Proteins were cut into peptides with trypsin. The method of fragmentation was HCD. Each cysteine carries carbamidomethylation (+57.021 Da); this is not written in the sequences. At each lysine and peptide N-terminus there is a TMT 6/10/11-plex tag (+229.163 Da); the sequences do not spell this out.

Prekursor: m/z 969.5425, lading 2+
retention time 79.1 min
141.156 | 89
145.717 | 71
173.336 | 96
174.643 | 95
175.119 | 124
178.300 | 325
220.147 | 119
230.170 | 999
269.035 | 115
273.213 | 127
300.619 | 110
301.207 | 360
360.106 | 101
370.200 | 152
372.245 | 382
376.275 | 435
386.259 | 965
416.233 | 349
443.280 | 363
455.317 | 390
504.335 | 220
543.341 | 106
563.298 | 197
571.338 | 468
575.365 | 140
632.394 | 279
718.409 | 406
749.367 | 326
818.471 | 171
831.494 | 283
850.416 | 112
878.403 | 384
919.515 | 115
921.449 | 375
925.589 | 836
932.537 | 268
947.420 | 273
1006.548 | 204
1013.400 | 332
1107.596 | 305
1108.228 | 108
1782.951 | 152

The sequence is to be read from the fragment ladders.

Taking the precursor at m/z 969.5425 with its charge of 2+, we get a neutral mass of 1937.070 Da.

y ions in order from the C-terminus, measured from water plus a proton (19.018):
y1 376.275: +357.257 = K(+229.16)
y2 504.335: +128.060 = Q
y3 575.365: +71.030 = A
y4 632.394: +57.029 = G
y5 818.471: +186.077 = W
y6 919.515: +101.044 = T
y7 1006.548: +87.033 = S
y8 1107.596: +101.048 = T
Delta mass, final y ion to intact peptide (MH+): 830.48 = unidentified residues

b series read N-terminus first; origin at a proton (1.007):
b1 301.207: +300.200 = A with the terminal +229.16
b2 372.245: +71.038 = A
b3 443.280: +71.035 = A
b4 571.338: +128.058 = Q
b5 718.409: +147.071 = F
b6 831.494: +113.085 = L/I
b7 932.537: +101.043 = T

The peptide matched here is AAAQFLTSTWGAQK; its mass is calculated as 1937.078 Da. The steps do not tell L from I, so the letters chosen there are not shown by the ladders.

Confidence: very high
Fragment assignments: 230.170 -> intact tag, 571.338 -> b4, 376.275 -> y1, 718.409 -> b5, 372.245 -> b2, 443.280 -> b3, 301.207 -> b1, 1107.596 -> y8, 831.494 -> b6, 632.394 -> y4, 932.537 -> b7, 504.335 -> y2, 1006.548 -> y7, 818.471 -> y5, 575.365 -> y3, 273.213 -> a1, 919.515 -> y6, 543.341 -> a4